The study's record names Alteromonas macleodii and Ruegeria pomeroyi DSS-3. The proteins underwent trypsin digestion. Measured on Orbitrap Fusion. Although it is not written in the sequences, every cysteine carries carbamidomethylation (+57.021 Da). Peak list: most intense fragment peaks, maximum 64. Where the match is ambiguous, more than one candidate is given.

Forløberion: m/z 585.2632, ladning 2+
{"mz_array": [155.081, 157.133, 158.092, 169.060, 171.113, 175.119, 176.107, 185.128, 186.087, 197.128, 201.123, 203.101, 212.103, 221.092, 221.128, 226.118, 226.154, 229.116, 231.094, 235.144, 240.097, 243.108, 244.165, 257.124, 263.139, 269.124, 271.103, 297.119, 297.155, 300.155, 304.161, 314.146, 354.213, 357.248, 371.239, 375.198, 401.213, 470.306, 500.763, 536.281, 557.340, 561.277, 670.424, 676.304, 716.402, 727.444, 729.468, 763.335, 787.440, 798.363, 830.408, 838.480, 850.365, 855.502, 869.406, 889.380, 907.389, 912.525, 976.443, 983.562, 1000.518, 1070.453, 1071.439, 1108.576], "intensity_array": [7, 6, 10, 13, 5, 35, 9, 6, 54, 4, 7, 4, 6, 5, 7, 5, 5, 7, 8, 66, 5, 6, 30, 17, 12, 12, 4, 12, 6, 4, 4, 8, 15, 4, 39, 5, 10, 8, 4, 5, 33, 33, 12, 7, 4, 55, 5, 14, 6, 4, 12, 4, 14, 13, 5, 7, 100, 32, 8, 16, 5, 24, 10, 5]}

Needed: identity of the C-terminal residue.
Arginine, symbol R.

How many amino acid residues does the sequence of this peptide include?
It has 10 residues.

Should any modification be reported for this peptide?
No, none.

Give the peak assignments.
- y1 +R, 175.119
- y2 +E, 304.161
- y3 +A, 375.198
- y4 +W, 561.277
- y5 +D, 676.304
- y6 +S, 763.335
- y7 +S, 850.365
- y8 +G, 907.389
- y9 +Y, 1070.453
- b2 +VY, 263.139
- y1-17, 158.092
- y8-18, 889.380
- a2, 235.144

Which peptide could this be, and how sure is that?
#1 VYGSSDWAER (99%)
Probably co-isolated: ANAGQGLSVPVR [z=2] - b2 186.087, b3 257.124, b4 314.146, y3 371.239, y4 470.306, y5 557.340, y6 670.424, y7 727.444, y8 855.502, y9 912.525, y10 983.562